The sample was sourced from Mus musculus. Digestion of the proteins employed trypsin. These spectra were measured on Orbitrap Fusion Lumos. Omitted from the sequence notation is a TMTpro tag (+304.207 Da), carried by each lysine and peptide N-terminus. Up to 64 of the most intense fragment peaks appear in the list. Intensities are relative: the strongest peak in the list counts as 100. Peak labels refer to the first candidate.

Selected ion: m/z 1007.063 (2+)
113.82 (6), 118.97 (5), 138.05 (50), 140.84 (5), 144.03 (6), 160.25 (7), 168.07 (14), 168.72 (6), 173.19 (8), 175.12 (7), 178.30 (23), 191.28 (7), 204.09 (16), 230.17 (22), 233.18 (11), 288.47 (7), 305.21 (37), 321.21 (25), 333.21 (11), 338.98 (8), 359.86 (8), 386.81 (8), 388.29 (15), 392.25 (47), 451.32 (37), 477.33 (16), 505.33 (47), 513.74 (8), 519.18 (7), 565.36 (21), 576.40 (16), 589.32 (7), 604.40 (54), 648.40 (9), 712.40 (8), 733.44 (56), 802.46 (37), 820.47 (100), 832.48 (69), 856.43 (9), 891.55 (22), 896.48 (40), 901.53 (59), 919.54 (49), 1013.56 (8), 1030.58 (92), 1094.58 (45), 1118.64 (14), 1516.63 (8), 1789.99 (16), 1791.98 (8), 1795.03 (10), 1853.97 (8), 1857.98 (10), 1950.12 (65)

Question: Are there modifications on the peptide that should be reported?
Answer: Yes, report oxidation on M11.

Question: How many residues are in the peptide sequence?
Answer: 13 amino acid residues.

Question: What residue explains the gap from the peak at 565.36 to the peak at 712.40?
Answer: The separation is 147.04, consistent with methionine (M) with oxidation at residue mass 147.04.

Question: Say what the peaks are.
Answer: 305.21 (cleaved tag); 392.25 (b1); 451.32 (y1); 477.33 (a2); 505.33 (b2); 565.36 (y2); 576.40 (a3); 604.40 (b3); 648.40 (y3-CH4SO); 712.40 (y3); 733.44 (b4); 802.46 (b5-H2O); 820.47 (b5); 832.48 (y5-CH4SO); 891.55 (a6); 896.48 (y5); 901.53 (b6-H2O); 919.54 (b6); 1030.58 (y7-CH4SO); 1094.58 (y7)

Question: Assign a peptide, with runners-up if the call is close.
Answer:
#1 SLVESVPTPSM(+15.99)NK - 0.99

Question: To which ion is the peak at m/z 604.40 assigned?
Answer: What appears at m/z 604.40 is b3, namely the first 3 residues (SLV), charge 1+.

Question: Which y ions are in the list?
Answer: y1, y2, y3, y5 and y7.